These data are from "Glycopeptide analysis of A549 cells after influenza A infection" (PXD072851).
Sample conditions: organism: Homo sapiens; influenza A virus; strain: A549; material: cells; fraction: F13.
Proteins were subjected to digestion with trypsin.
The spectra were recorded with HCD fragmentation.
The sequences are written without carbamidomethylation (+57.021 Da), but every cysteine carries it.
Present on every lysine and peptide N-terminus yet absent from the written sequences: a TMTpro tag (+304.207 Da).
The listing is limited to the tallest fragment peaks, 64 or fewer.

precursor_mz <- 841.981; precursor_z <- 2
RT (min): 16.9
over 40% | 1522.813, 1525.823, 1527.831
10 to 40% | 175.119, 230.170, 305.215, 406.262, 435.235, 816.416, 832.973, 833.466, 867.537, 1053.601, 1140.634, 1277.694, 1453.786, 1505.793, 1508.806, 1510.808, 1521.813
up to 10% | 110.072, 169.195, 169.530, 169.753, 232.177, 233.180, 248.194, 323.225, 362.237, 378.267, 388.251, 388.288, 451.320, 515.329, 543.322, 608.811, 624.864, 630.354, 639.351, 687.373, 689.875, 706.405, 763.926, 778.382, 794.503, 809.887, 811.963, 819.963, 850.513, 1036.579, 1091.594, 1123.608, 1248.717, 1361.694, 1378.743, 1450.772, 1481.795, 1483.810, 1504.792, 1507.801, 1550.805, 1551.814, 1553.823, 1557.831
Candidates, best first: {"THSGEKPYR": "99%"}
Mods: only the fixed ones | Molecular formula: C62[13C]14H121N17[15N]4O21 | Matched intensity: 33% | Bond coverage: 7 of 8 | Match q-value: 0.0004 | Order not shown by the fragments: P7-Y8
Explained peaks:
175.119 → y1
435.235 → y3
867.537 → y4
1053.601 → y6
1140.634 → y7
1277.694 → y8
639.351 → y8²⁺
406.262 → b1
543.322 → b2
630.354 → b3
687.373 → b4
816.416 → b5
1248.717 → b6
624.864 → b6²⁺
850.513 → y4-NH3
1036.579 → y6-NH3
1123.608 → y7-NH3
378.267 → a1
515.329 → a2
832.973 → parent-H2O²⁺
833.466 → parent-NH3²⁺
706.405 → internal SGEK
110.072 → Imm-H
305.215 → intact tag